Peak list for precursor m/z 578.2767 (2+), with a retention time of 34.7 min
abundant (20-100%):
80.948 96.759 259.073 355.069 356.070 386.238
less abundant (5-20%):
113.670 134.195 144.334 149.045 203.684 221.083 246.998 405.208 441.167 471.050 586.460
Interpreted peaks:
ion	m/z
y4	386.238
b2-H2O	259.073
Putative IDs:
1) EM(ox)EVQHPAAK (confidence 60%)
Precursor neutral mass: 1154.539 Da

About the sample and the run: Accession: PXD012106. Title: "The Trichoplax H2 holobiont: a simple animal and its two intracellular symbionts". organism=Trichoplax sp. H2. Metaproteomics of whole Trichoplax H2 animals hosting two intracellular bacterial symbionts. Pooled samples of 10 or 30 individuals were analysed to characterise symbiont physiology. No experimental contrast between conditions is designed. The sample: material: whole animals. Cleaved with trypsin. MS instrument: Q Exactive | fragmentation: HCD.